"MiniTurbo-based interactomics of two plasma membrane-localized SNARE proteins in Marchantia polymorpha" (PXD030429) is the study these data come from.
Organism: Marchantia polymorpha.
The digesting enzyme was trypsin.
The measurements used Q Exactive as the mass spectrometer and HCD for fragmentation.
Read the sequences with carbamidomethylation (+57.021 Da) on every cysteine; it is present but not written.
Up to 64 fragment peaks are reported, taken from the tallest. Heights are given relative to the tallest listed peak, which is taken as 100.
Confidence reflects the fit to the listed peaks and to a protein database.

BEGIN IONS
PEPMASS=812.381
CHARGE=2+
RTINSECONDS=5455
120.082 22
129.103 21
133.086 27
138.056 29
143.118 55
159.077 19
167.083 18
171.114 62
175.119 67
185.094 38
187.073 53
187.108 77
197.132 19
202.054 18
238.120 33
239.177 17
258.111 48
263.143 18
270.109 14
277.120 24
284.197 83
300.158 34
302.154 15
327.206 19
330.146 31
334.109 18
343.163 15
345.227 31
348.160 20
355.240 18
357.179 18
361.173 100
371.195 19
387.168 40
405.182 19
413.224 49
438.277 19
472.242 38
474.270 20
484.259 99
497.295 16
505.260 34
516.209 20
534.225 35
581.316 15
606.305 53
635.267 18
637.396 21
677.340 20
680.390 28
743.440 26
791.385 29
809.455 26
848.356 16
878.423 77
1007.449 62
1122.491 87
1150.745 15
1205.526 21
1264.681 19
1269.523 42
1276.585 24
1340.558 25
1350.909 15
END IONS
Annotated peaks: 175.119 (y1 +R), 345.227 (y3 +GL), 505.260 (y4 +C), 606.305 (y5 +T), 677.340 (y6 +A), 791.385 (y7 +N), 878.423 (y8 +S), 1007.449 (y9 +E), 1122.491 (y10 +D), 1269.523 (y11 +M(+15.99)), 635.267 (y11^2+), 1340.558 (y12 +A), 171.114 (b2 +GI), 284.197 (b3 +L), 355.240 (b4 +A), 1205.526 (y11-CH4SO), 484.259 (b5-H2O), 143.118 (a2), 334.109 (internal-AM(+15.99)D)
Top candidate: GILAM(+15.99)DESNATCGLR (very strong, 99%)
Modifications: oxidation on M5
Calculated monoisotopic mass: 1622.7392 Da
Explained intensity: 42%
Backbone bonds with an ion: 12 of 14
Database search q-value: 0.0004
Species: Marchantia polymorpha
Measured neutral mass: 1622.747 Da